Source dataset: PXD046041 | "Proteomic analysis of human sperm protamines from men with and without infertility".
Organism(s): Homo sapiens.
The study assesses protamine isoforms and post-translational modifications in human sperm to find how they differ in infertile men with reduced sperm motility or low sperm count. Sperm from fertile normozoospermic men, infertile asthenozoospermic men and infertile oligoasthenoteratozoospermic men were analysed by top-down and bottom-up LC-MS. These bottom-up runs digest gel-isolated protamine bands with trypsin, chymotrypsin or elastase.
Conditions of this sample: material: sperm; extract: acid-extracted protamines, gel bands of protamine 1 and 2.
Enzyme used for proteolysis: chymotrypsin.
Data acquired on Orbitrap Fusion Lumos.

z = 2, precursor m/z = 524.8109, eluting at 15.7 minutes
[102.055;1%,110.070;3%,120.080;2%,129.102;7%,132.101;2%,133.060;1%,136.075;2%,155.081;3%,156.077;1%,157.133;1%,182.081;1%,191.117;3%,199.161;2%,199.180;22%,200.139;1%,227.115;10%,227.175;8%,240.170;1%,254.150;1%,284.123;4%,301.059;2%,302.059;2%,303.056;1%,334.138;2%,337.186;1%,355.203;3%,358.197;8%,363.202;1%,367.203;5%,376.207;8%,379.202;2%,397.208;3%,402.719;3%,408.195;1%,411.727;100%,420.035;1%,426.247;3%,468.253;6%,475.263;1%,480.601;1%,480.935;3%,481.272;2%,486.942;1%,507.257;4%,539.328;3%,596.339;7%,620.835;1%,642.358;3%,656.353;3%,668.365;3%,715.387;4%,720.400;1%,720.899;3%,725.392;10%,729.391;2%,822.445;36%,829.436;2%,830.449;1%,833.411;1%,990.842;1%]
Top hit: LLPGELAKHA
Confidence in the match: almost certain, 99%
Formula: C48H81N13O13
Precursor mass error: -0.4 ppm
Bonds covered: 7 of 9
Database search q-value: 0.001
Precursor neutral mass: 1047.607 Da
Stretches of unproven order: H9-A10
Assigned peaks: 102.055 immonium E; 110.070 immonium H; 155.081 int PG; 199.180 a2; 200.139 int AK; 227.115 y2; 227.175 b2; 284.123 int PGE; 355.203 y3; 363.202 y7++; 397.208 int LPGE; 402.719 y8-H2O++; 411.727 y8++; 426.247 y4; 539.328 y5; 596.339 int PGELAK; 668.365 y6; 725.392 y7; 822.445 y8